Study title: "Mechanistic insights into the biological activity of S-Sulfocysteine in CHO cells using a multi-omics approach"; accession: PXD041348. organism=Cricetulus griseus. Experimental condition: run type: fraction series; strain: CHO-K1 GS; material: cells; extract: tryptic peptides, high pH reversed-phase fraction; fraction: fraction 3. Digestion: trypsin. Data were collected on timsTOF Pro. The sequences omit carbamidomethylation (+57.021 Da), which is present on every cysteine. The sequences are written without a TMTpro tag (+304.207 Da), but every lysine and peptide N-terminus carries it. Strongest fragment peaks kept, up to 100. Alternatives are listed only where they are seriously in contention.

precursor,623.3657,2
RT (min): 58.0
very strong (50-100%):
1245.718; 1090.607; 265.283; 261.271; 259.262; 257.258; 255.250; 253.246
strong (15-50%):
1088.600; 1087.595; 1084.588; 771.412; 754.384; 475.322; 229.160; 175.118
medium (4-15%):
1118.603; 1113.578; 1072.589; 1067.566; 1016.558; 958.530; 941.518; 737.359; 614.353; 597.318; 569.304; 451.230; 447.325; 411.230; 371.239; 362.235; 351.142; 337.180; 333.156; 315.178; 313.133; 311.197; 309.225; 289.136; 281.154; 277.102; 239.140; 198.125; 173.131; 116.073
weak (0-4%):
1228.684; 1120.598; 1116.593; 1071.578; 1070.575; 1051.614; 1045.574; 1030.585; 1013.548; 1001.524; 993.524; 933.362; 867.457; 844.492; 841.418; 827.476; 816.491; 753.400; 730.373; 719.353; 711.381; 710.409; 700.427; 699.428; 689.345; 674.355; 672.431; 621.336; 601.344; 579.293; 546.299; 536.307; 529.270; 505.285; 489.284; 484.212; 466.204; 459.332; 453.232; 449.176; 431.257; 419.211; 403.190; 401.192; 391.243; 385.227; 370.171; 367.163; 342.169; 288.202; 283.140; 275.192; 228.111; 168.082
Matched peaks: 1245.718 = precursor; 771.412 = y7; 175.118 = y1; 754.384 = y7-NH3; 475.322 = b2; 447.325 = a2; 362.235 = b1; 941.518 = b7-NH3; 958.530 = b7; 614.353 = precursor-H2O++; 867.457 = y8-NH3; 674.355 = y6; 489.284 = y4; 844.492 = b6; 546.299 = y5; 700.427 = b4; 753.400 = y7-H2O; 385.227 = y3-NH3; 288.202 = y2; 529.270 = y5-NH3; 816.491 = a6; 672.431 = a4
Candidates, best first:
1. GIPQGSNIR - 90%
Modified residues: only the fixed ones; Theoretical neutral mass: 1244.7162 Da; Bonds covered: 8 of 8; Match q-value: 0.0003; From protein: Golgi integral membrane protein 4 (Golim4, G3HQ97); Observed mass: 1244.717 Da; Order not fixed by the main ion series: none